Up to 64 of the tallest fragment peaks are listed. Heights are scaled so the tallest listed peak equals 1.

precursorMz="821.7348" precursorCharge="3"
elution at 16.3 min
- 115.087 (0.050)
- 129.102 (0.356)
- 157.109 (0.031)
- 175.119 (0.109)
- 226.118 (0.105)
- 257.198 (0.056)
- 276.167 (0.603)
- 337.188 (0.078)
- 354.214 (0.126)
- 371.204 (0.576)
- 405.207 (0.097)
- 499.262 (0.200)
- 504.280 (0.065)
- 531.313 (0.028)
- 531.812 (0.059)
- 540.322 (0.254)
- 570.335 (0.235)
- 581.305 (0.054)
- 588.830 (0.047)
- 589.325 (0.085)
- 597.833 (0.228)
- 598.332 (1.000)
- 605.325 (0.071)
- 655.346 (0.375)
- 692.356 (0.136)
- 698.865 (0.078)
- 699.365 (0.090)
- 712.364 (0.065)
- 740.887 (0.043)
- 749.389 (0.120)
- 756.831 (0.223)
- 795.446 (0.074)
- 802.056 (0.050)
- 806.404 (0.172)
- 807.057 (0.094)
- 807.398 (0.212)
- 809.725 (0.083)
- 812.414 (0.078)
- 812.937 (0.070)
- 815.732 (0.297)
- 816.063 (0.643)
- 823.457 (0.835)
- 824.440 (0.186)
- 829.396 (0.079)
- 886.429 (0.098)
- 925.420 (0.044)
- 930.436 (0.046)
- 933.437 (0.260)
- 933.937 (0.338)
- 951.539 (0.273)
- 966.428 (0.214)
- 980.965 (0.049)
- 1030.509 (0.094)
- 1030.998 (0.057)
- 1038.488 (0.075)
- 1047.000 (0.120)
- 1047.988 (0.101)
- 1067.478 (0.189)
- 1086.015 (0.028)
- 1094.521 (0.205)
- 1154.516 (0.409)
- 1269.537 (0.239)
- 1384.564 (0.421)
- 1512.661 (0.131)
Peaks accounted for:
175.119 → y1
276.167 → y2
405.207 → y3
504.280 → y4
605.325 → y5
692.356 → y6
806.404 → y7
966.428 → y8
1067.478 → y9
1154.516 → y10
1269.537 → y11
1384.564 → y12
1512.661 → y13
756.831 → y13++
933.437 → y16++
1047.000 → y18++
371.204 → b3
499.262 → b4
598.332 → b5
951.539 → b8
540.322 → b9++
597.833 → b10++
655.346 → b11++
698.865 → b12++
749.389 → b13++
829.396 → b14++
886.429 → b15++
1094.521 → b19++
157.109 → y1-H2O
1038.488 → y18-NH3++
581.305 → b5-NH3
531.313 → b9-H2O++
531.812 → b9-NH3++
588.830 → b10-H2O++
589.325 → b10-NH3++
1086.015 → b19-NH3++
570.335 → a5
815.732 → precursor-H2O+++
816.063 → precursor-NH3+++
226.118 → PQ internal
257.198 → KK internal
354.214 → PQK internal
712.364 → PQKKDD internal
699.365 → b12++ iso1
933.937 → y16++ iso1
Match: RVDQVPQKKDDSTC[Carbamidomethyl]NSTVETR
Match confidence: confident
Alternatives: none in contention
Modified residues: carbamidomethylation on C14
Elemental formula: C98H167N33O39S
Calculated monoisotopic mass: 2462.1820 Da
Mass error: +0.2 ppm
Share of listed intensity explained: 78%
Cleavages seen: 16 of 20
Taxon: Homo sapiens
Measured neutral mass: 2462.183 Da
Order not shown by the fragments: R1-D3, P6-K8

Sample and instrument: The material is from Homo sapiens. Conditions of this sample: extract: whole proteome; method: triplex SILAC (light/medium/heavy), basic reversed-phase fractionation, Q Exactive; silac mix: light DMSO, medium lenalidomide 1 uM, heavy lenalidomide 10 uM; fraction: 09. Protease: trypsin. Method used for fragmentation: HCD.